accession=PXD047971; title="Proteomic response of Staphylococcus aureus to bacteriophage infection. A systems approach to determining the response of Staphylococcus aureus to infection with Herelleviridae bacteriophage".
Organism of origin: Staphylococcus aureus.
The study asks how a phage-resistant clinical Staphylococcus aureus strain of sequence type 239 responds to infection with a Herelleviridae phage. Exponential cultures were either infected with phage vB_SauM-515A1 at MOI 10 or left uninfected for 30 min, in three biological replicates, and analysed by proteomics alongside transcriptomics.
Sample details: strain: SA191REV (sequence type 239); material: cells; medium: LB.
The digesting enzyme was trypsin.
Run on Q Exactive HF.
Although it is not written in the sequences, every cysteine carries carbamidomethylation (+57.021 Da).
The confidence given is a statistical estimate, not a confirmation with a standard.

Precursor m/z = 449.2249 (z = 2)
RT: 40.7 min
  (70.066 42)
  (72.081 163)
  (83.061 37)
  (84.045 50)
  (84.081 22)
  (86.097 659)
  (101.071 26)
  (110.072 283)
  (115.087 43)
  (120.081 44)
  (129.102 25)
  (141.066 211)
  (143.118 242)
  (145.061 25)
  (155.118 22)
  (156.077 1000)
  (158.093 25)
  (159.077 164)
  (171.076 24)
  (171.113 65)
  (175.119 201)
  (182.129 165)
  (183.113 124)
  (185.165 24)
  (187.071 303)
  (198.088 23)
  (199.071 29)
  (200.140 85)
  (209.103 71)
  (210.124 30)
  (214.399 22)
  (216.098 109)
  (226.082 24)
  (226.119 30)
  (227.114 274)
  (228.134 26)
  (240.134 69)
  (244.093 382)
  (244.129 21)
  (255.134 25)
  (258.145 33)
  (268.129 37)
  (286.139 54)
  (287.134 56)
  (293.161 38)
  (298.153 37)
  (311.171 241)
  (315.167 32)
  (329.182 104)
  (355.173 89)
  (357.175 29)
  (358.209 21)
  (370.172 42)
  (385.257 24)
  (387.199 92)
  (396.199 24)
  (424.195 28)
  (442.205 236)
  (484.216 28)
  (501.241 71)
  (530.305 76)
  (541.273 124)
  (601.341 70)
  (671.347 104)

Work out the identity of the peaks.
- 72.081: Imm-V
- 86.097: Imm-L/I
- 110.072: Imm-H
- 143.118: internal GL-CO
- 145.061: internal SG
- 156.077: y1
- 159.077: a2
- 171.113: internal GL
- 187.071: b2
- 209.103: y2-H2O
- 216.098: a3
- 226.082: b3-H2O
- 226.119: internal VSG-H2O
- 227.114: y2
- 244.093: b3
- 244.129: internal VSG
- 286.139: internal DGL
- 287.134: internal SGAA
- 298.153: y3
- 315.167: internal VSGA
- 329.182: a4
- 355.173: y4
- 357.175: b4
- 424.195: y5-H2O
- 442.205: y5
- 541.273: y6

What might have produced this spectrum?
ADGLVSGAAH 0.99

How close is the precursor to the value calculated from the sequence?
A theoretical m/z of 449.2249 puts the error at +0.1 ppm.

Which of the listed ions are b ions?
b2, b3 and b4.